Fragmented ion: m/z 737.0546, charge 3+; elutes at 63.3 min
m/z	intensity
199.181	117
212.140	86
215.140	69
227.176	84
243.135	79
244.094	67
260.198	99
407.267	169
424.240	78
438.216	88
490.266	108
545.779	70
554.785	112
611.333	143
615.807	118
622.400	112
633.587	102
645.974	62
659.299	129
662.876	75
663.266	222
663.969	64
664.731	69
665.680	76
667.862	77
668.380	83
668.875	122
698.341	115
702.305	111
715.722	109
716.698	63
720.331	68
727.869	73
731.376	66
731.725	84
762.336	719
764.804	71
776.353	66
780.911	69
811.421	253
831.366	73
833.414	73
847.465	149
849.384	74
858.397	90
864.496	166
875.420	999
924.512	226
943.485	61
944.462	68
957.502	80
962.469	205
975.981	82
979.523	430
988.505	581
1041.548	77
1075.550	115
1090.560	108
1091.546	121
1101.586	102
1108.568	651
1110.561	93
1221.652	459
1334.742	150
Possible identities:
1. KM[Oxidation]EEEVLLLEDQNSKFIK (0.99)
Mods: oxidation on M2
Monoisotopic mass: 2208.1348 Da
Mass error: +3.2 ppm
Bond coverage: 10 of 17
From protein: Myosin-10 (Myh10, Q61879)
Precursor neutral mass: 2208.142 Da
Order not fixed by the main ion series: K1-E5, Q12-N13, S14-K15, I17-K18
Peak labels:
* 199.181 = int LL-CO
* 212.140 = b2-CH4SO
* 215.140 = int LE-CO
* 227.176 = int LL
* 243.135 = int LE
* 244.094 = int DQ
* 260.198 = y2
* 407.267 = y3
* 424.240 = y7-NH3^2
* 438.216 = b7^2
* 490.266 = y8^2
* 545.779 = y9-H2O^2
* 554.785 = y9^2
* 611.333 = y10^2
* 622.400 = y5
* 663.266 = b5
* 698.341 = b6-CH4SO
* 715.722 = precursor-CH4SO^3
* 731.376 = precursor-NH3^3
* 762.336 = b6
* 811.421 = b7-CH4SO
* 847.465 = y7-NH3
* 858.397 = b7-NH3
* 864.496 = y7
* 875.420 = b7
* 924.512 = b8-CH4SO
* 979.523 = y8
* 988.505 = b8
* 1090.560 = y9-H2O
* 1091.546 = y9-NH3
* 1101.586 = b9
* 1108.568 = y9
* 1221.652 = y10
* 1334.742 = y11

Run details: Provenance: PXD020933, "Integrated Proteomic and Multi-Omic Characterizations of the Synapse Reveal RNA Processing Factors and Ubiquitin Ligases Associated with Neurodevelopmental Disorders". Species listed for the study: Homo sapiens and Mus musculus. Experimental condition: material: cortex; genotype: wild type; treatment: immunoprecipitation with anti-CUL3; time: adult; extract: immunoprecipitate. Proteins were subjected to digestion with trypsin. The peptide ions were fragmented by HCD; the mass spectrometer was Q Exactive.